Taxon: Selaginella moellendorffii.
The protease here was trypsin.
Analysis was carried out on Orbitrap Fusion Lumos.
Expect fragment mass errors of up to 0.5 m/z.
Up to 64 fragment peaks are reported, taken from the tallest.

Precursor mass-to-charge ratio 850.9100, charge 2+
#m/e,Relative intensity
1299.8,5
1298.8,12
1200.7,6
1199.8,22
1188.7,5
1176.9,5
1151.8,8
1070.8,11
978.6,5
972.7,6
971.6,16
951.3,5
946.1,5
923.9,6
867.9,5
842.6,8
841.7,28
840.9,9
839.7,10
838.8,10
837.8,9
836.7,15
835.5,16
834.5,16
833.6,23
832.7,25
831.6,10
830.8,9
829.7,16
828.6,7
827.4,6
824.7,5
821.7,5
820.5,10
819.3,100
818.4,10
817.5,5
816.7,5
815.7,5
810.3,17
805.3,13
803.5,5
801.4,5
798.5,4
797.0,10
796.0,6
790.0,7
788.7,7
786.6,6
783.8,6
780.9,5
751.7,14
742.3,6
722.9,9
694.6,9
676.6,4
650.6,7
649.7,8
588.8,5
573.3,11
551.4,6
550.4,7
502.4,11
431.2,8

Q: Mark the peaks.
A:
| m/z | ion |
|---|---|
| 550.4 | y4 |
| 971.6 | y8 |
| 1070.8 | y9 |
| 1199.8 | y10 |
| 1298.8 | y11 |
| 742.3 | y13++ |
| 502.4 | b5 |
| 1151.8 | b11 |
| 817.5 | y7-NH3 |
| 972.7 | y8 isotope |
| 1200.7 | y10 isotope |
| 1299.8 | y11 isotope |

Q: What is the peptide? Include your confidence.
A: M(ox)AALVEVHNAVEMDR, confident, 99%

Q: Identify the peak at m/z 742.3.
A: m/z 742.3, ion y13++, the last 13 residues (ALVEVHNAVEMDR), charge 2+.

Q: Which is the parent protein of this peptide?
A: indole-3-glycerol-phosphate synthase (SELMODRAFT_267738, D8RT35), residues 212 to 226; the same sequence is also encoded elsewhere (other genes: 1).